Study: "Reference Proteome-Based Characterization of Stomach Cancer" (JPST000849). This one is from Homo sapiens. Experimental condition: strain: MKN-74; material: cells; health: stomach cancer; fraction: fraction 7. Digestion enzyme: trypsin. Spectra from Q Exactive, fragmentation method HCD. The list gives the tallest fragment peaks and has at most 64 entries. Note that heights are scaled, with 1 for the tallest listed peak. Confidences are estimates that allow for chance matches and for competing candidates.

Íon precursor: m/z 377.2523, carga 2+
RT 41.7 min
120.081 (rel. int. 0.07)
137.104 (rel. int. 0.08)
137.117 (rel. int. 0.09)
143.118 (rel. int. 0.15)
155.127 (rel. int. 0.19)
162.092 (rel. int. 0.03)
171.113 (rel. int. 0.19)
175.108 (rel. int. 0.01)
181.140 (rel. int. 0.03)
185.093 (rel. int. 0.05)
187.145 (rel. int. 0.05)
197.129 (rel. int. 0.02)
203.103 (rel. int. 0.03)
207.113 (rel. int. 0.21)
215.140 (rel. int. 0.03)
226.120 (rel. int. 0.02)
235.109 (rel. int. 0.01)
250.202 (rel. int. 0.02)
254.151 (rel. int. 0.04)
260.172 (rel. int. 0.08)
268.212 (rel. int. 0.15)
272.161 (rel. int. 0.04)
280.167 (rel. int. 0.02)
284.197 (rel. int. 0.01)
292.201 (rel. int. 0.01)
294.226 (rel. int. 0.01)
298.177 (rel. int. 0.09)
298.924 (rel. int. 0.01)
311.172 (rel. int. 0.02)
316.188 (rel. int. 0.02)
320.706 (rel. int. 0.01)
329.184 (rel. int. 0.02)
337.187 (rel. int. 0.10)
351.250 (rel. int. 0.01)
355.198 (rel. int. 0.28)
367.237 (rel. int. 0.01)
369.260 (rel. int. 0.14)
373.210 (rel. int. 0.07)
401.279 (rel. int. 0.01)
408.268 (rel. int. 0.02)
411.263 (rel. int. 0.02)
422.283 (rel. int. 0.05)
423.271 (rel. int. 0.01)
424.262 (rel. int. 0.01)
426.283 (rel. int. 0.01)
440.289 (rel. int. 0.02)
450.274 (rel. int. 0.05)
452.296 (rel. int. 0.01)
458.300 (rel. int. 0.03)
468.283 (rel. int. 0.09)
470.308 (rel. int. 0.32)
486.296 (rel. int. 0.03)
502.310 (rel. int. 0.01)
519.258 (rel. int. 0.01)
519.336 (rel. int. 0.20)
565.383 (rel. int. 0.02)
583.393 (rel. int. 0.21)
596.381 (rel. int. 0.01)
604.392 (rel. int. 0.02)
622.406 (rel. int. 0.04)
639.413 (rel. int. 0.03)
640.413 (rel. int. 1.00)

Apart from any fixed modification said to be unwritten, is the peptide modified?
Yes, it carries a heavy SILAC label on K7.

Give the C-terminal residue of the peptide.
Lysine [K].

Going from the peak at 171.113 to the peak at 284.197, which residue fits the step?
Peak-to-peak difference 113.084; matches leucine or isoleucine (L/I), residue mass 113.084.

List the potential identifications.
{"LGITTIK[Label:13C(6)15N(2)]": "almost certain, 99%"}

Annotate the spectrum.
155.127	y1
268.212	y2
369.260	y3
470.308	y4
583.393	y5
292.201	y5²⁺
640.413	y6
171.113	b2
284.197	b3
486.296	b5
137.117	y1-H2O
250.202	y2-H2O
351.250	y3-H2O
452.296	y4-H2O
565.383	y5-H2O
622.406	y6-H2O
367.237	b4-H2O
468.283	b5-H2O
143.118	a2
458.300	a5
175.108	TT-CO internal
185.093	TT-H2O internal
187.145	IT-CO internal
197.129	IT-H2O internal
203.103	TT internal
215.140	IT internal
254.151	GIT-H2O internal
272.161	GIT internal
298.177	ITT-H2O internal
316.188	ITT internal
373.210	GITT internal

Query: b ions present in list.
b2, b3 and b5.

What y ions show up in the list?
y1, y2, y3, y4, y5 and y6.

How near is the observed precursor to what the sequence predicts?
Calculation gives m/z 377.2516, hence an error of +1.7 ppm.

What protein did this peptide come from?
Glycine amidinotransferase, mitochondrial (GATM, P50440), residues 386 to 392.